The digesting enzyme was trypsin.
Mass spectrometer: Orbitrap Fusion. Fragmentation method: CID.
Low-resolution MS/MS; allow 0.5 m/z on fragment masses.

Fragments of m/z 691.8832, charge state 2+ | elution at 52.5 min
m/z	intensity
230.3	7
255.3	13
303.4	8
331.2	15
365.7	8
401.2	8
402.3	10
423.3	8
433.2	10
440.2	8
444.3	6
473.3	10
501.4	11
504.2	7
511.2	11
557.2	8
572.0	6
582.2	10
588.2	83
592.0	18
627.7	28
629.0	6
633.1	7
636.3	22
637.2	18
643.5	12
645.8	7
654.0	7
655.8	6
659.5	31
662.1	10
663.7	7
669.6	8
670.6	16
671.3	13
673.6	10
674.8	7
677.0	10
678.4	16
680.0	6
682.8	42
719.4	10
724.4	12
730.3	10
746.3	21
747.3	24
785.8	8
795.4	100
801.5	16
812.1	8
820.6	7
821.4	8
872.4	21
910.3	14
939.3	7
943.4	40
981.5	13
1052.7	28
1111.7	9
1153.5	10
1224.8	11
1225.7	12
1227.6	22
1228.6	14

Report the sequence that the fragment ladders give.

Precursor (2+) at m/z 691.8832: neutral mass 1381.752 Da.

y ions read from the C-terminal end; the starting point is water plus a proton (19.018):
y(n) 440.2: +421.2 = unidentified residues
y(n) 511.2: +71.0 = A
y(n) 582.2: +71.0 = A
y(n) 724.4: +142.2 = possibly A + A
y(n) 795.4: +71.0 = A
y(n) 910.3: +114.9 = D
y(n) 981.5: +71.2 = A
y(n) 1052.7: +71.2 = A
The whole peptide (MH+) lies 330.1 above the last y ion, matching T with the terminal +229.16

Here is the b series, read from the N-terminus and starting from a proton (1.007):
b1 331.2: +330.2 = T with the terminal +229.16
b2 402.3: +71.1 = A
b3 473.3: +71.0 = A
b4 588.2: +114.9 = D
b5 659.5: +71.3 = A
b6 730.3: +70.8 = A
b7 801.5: +71.2 = A
b8 872.4: +70.9 = A
b9 943.4: +71.0 = A
b11 1111.7: +168.3 = a gap that could be A + P
From the final b ion to the whole peptide (MH+ minus water): 253.0 = a gap that could be P + R

These singly charged ions give only part of the sequence: (+229.16)-TAADAAAAA[168.3 Da][253.0 Da].

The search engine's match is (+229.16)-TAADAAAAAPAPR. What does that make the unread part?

The gap of 168.3 is PA, calculated 168.090.
The gap of 253.0 is PR, calculated 253.154.
Peptide mass: 1381.752 Da (calculated).

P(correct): 99%
Peaks accounted for:
- 440.2: y4
- 511.2: y5
- 582.2: y6
- 724.4: y8
- 795.4: y9
- 910.3: y10
- 981.5: y11
- 1052.7: y12
- 331.2: b1
- 402.3: b2
- 473.3: b3
- 588.2: b4
- 659.5: b5
- 730.3: b6
- 801.5: b7
- 872.4: b8
- 943.4: b9
- 1111.7: b11
- 423.3: y4-NH3
- 636.3: y7-NH3
- 303.4: a1
- 682.8: precursor-H2O++